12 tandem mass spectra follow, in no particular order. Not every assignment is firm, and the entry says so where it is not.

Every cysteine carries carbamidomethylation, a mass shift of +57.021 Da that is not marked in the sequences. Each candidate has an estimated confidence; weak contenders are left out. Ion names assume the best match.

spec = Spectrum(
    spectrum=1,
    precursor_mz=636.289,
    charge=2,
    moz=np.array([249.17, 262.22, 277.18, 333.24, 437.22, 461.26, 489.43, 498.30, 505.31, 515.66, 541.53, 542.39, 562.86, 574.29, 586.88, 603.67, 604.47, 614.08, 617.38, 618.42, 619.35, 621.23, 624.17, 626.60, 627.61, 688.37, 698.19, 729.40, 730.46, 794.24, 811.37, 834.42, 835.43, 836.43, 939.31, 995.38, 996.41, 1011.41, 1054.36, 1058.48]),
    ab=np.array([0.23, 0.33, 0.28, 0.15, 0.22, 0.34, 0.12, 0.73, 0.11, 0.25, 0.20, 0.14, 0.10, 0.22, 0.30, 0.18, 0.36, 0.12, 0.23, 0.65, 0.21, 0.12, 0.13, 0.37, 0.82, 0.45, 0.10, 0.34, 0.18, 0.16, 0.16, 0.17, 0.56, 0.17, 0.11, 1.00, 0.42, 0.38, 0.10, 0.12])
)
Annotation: {"y3 +DAK": 333.24, "y4 +Q": 461.26, "y5 +I": 574.29, "y6 +N": 688.37, "y7 +F": 835.43, "y8 +C": 995.38, "y8^2+": 498.30, "y9^2+ +E": 562.86, "b2 +FE": 277.18, "b3 +C": 437.22, "b5 +FN": 698.19, "b6 +I": 811.37, "b7 +Q": 939.31, "b8 +D": 1054.36, "y8-H2O^2+": 489.43, "b6-NH3": 794.24, "a2": 249.17, "prec-H2O^2+": 627.61, "y7 isotope": 836.43, "y8 isotope": 996.41}
Best match: FECFNIQDAK [99%]

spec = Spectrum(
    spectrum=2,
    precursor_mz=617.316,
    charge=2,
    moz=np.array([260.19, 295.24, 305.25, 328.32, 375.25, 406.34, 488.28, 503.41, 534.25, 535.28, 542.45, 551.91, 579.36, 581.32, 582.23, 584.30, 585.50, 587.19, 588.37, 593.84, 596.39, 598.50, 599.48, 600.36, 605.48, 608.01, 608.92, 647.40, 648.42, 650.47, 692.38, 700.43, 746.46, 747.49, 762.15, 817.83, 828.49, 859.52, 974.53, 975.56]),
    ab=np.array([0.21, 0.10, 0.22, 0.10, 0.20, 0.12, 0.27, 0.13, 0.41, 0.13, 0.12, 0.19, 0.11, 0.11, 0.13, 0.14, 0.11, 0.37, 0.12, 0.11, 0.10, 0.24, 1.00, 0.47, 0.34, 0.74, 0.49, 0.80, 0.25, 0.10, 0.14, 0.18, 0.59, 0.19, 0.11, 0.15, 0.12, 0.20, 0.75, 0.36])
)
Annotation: {"y3 +QMK": 406.34, "y4 +Q": 534.25, "y5 +I": 647.40, "y6 +V": 746.46, "y7 +L": 859.52, "y8 +D": 974.53, "y9^2+ +Q": 551.91, "b2 +MQ": 260.19, "b3 +D": 375.25, "b4 +L": 488.28, "b5 +V": 587.19, "b6 +I": 700.43, "b7 +Q": 828.49, "prec-H2O^2+": 608.01, "y4 isotope": 535.28, "b5 isotope": 588.37, "y5 isotope": 648.42, "y6 isotope": 747.49, "y8 isotope": 975.56}
Best match: MQDLVIQQMK [90%]

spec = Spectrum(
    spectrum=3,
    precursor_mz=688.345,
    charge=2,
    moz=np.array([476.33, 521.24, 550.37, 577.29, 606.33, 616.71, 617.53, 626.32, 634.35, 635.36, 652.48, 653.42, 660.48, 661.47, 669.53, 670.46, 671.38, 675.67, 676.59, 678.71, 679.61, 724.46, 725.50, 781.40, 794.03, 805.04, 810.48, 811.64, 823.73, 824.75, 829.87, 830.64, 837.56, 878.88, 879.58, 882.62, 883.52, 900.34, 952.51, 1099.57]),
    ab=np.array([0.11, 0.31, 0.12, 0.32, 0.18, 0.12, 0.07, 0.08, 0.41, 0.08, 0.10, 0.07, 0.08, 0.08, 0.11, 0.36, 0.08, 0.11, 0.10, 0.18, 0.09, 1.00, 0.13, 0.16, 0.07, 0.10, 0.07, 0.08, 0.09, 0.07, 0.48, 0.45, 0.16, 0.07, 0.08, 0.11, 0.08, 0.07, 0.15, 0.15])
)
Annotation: {"y4": 476.33, "y5 +T": 577.29, "y6 +F": 724.46, "y7 +I": 837.56, "y8 +D": 952.51, "y9 +F": 1099.57, "y9^2+": 550.37, "b5": 652.48, "b7 +FT": 900.34, "b4-H2O": 521.24, "b5-H2O": 634.35, "b6-H2O": 781.40, "y6 isotope": 725.50}
Best match: EFFDIFTTDIK [99%]

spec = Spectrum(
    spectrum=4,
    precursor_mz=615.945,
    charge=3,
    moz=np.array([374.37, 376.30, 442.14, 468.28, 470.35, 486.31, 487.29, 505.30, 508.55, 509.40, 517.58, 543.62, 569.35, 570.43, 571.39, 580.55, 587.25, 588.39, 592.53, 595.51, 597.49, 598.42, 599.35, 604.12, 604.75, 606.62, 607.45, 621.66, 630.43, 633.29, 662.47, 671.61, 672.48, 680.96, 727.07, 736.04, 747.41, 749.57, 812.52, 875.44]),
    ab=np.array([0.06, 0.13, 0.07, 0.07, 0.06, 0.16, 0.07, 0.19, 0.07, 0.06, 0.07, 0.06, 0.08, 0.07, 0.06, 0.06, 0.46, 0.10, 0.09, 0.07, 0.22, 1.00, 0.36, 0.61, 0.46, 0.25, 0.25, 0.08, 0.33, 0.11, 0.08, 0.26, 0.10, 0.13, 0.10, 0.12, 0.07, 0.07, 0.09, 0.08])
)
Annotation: {"y3 +NSR": 376.30, "y4 +E": 505.30, "y5 +Q": 633.29, "y6 +N": 747.41, "y6^2+": 374.37, "y11^2+": 630.43, "y12^2+ +T": 680.96, "b5": 486.31, "b6 +T": 587.25, "b8 +PQ": 812.52, "b13^2+": 671.61, "b14^2+ +E": 736.04, "b5-H2O": 468.28, "b6-H2O": 569.35, "b12-H2O^2+": 598.42, "b13-H2O^2+": 662.47, "b14-H2O^2+": 727.07, "b6 isotope": 588.39}
Best match: TPSTVTPQDGDNQENSR [90%]

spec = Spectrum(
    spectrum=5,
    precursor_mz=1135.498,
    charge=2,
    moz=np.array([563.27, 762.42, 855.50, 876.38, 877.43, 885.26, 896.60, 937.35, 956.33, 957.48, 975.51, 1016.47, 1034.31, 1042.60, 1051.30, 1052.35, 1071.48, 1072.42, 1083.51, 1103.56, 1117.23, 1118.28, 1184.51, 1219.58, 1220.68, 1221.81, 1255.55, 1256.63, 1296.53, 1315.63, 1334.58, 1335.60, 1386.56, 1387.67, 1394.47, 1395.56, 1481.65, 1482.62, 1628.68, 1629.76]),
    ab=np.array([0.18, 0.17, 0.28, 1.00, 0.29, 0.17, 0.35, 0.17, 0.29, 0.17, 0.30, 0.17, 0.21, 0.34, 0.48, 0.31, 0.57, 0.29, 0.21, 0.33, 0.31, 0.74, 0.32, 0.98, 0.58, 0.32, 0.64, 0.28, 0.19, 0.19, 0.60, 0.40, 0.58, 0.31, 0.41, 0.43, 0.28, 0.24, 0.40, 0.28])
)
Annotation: {"y7": 762.42, "y8 +N": 876.38, "y9 +V": 975.51, "y11 +PF": 1219.58, "y12 +D": 1334.58, "y13 +M[+15.9949]": 1481.65, "y14 +F": 1628.68, "y15^2+ +Y": 896.60, "y17^2+ +YE": 1042.60, "b8": 1051.30, "b11 +PFV": 1394.47, "b8-NH3": 1034.31, "y8 isotope": 877.43, "b8 isotope": 1052.35, "y11 isotope": 1220.68, "y12 isotope": 1335.60, "b11 isotope": 1395.56, "y13 isotope": 1482.62, "y14 isotope": 1629.76}
Best match: GEYEYFM[+15.9949]DPFVNTETNIGK [99%]

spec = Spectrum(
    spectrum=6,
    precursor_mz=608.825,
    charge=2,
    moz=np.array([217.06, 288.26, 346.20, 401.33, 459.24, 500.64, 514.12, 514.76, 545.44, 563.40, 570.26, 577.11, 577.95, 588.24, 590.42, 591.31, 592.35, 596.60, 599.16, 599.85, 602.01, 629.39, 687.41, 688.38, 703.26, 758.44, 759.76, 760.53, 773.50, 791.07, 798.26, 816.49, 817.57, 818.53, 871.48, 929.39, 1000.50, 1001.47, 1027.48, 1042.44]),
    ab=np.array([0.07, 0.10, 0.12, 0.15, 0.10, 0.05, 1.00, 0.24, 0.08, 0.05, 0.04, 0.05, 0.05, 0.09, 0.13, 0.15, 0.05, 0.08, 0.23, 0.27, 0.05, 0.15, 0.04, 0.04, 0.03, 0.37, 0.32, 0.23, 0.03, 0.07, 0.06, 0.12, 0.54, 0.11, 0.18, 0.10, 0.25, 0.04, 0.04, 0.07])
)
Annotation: {"y2 +LR": 288.26, "y3 +I": 401.33, "y5 +DI": 629.39, "y6 +E": 758.44, "y7 +I": 871.48, "y8 +E": 1000.50, "b2 +SE": 217.06, "b3 +E": 346.20, "b4 +I": 459.24, "b5 +E": 588.24, "b6 +D": 703.26, "b7 +I": 816.49, "b8 +I": 929.39, "b9 +L": 1042.44, "b5-H2O": 570.26, "b7-H2O": 798.26, "prec-H2O^2+": 599.85, "y8 isotope": 1001.47}
Best match: SEEIEDIILR [99%]

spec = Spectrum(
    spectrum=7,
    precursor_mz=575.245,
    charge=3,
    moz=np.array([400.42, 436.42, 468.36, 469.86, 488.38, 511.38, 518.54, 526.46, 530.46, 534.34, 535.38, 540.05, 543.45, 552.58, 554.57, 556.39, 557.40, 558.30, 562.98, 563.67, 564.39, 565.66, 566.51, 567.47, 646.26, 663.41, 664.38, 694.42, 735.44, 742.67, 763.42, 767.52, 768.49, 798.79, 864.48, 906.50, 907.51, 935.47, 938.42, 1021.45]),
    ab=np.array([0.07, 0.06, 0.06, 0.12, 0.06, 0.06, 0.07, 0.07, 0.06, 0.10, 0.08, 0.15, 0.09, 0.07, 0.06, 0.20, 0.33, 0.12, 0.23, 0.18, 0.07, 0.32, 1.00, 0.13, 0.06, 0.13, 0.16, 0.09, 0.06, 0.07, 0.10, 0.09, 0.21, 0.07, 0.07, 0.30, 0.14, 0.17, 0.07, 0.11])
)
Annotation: {"y10^2+": 566.51, "b6": 663.41, "b8 +EN": 906.50, "b9 +D": 1021.45, "b9^2+": 511.38, "a5": 564.39, "b8 isotope": 907.51}
Best match: WQGYGAENDSWEPGK [70%]; else none of these [30%]

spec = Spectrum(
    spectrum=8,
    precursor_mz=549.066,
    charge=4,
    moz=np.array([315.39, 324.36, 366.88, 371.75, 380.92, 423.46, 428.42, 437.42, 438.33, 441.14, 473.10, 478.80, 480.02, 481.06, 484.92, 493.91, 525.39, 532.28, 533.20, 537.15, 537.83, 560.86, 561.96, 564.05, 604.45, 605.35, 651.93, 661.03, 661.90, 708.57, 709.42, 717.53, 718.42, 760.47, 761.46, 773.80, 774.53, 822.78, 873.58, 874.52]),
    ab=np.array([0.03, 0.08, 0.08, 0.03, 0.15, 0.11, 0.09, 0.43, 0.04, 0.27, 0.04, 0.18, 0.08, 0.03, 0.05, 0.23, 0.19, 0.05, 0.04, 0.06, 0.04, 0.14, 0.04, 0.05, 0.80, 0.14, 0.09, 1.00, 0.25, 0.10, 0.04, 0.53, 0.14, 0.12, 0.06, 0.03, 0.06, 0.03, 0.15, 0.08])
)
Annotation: {"y8^2+": 525.39, "y9^2+ +A": 560.86, "y10^2+ +S": 604.45, "y11^2+ +L": 661.03, "y11^3+": 441.14, "y12^2+ +L": 717.53, "y12^3+": 478.80, "y14^2+ +PL": 822.78, "b6^2+": 324.36, "b7 +L": 760.47, "b7^2+": 380.92, "b8 +L": 873.58, "b9^2+ +L": 493.91, "y11-H2O^2+": 651.93, "y12-H2O^2+": 708.57, "b5-H2O": 532.28, "b8^2+ or b4": 437.42, "b7 isotope": 761.46, "b8 isotope": 874.52}
Best match: VIHSLPLLLSAIQVFYHDK [99%]

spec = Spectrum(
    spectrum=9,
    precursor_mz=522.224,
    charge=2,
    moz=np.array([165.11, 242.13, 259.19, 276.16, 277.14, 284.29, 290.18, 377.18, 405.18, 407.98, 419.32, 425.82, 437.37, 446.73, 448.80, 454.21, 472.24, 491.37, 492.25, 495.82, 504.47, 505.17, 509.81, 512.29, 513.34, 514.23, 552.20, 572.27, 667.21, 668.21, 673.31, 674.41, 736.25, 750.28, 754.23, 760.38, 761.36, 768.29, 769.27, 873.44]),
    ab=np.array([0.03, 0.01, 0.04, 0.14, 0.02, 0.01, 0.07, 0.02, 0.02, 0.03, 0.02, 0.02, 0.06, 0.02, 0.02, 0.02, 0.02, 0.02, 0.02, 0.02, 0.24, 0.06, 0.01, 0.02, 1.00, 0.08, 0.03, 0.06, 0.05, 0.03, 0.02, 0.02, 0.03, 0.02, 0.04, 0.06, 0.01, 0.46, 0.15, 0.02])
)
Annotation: {"y2 +DR": 290.18, "y3 +D": 405.18, "y4 +F": 552.20, "y5 +D": 667.21, "y6 +T": 768.29, "b2 +FQ": 276.16, "b3 +T": 377.18, "b6 +DFD": 754.23, "y6-H2O": 750.28, "b2-NH3": 259.19, "b6-H2O": 736.25, "prec-H2O^2+": 513.34, "y5 isotope": 668.21, "y6 isotope": 769.27}
Best match: FQTDFDDR [99%]

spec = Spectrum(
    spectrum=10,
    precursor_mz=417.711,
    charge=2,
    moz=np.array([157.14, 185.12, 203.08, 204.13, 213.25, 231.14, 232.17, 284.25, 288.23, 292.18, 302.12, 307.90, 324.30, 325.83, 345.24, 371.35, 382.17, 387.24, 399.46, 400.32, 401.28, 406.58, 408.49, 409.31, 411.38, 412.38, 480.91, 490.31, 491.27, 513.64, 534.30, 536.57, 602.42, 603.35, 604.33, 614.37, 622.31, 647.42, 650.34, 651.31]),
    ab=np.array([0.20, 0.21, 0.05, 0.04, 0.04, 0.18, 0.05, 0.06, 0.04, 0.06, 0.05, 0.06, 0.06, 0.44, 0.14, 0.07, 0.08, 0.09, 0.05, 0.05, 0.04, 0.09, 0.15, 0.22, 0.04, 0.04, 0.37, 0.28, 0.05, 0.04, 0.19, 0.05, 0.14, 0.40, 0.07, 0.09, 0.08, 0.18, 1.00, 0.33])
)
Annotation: {"y2 +LR": 288.23, "y4 +DS": 490.31, "y5 +C": 650.34, "y5^2+": 325.83, "b2 +AL": 185.12, "b3 +C": 345.24, "a2 or y1-H2O": 157.14, "prec-H2O^2+": 408.49, "y4 isotope": 491.27, "y5 isotope": 651.31}
Best match: ALCDSLR [95%]

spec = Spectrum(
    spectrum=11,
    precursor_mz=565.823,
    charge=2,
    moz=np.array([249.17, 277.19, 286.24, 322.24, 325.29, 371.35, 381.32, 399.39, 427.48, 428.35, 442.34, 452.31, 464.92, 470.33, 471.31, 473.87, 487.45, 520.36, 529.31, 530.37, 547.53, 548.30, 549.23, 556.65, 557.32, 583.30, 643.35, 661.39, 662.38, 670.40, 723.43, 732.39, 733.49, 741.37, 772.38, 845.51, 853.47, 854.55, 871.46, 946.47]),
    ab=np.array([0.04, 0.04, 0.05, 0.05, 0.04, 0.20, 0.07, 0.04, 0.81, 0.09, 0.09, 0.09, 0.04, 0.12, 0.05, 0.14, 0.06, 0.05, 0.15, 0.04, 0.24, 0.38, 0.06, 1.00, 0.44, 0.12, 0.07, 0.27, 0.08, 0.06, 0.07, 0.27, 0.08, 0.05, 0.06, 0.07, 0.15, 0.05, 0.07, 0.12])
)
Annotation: {"y5": 548.30, "y6 +I": 661.39, "y7 +A": 732.39, "y8 +L": 845.51, "y9 +T": 946.47, "y9^2+": 473.87, "b3 +ALT": 286.24, "b4 +L": 399.39, "b5 +A": 470.33, "b6 +I": 583.30, "y6-H2O": 643.35, "y6-H2O^2+": 322.24, "b4-H2O": 381.32, "b5-H2O": 452.31, "a4": 371.35, "a5": 442.34, "a7": 670.40, "prec-H2O^2+": 556.65, "b5 isotope": 471.31, "y5 isotope": 549.23, "y6 isotope": 662.38, "y7 isotope": 733.49}
Best match: ALTLAIDNATK [99%]

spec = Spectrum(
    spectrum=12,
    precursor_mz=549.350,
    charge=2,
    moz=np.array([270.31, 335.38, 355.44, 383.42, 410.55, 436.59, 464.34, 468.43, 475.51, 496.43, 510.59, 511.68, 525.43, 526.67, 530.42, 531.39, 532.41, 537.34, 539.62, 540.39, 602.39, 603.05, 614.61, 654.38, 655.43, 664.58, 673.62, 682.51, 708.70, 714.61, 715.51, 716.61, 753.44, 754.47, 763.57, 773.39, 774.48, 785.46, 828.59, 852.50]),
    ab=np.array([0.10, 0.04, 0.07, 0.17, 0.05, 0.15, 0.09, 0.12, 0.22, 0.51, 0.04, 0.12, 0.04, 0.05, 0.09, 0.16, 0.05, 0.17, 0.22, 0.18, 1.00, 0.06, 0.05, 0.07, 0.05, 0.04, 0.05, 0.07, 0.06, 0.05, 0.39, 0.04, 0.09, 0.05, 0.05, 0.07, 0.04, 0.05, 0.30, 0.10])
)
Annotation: {"y3 +STK": 335.38, "y6 +PAV": 602.39, "y7 +I": 715.51, "y8 +L": 828.59, "y9^2+ +V": 464.34, "b3 +LGV": 270.31, "b4 +L": 383.42, "b5 +I": 496.43, "b7 +PA": 664.58, "b8 +V": 763.57, "a4": 355.44, "a5": 468.43, "y7 isotope": 716.61}
Best match: LGVLIPAVSTK [99%]

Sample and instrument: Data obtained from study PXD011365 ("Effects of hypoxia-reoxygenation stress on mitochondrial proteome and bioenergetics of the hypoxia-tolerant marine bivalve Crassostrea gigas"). Sample species: Magallana gigas. The proteins had been digested by trypsin. Fragment masses are of low resolution, good to about 0.5 m/z.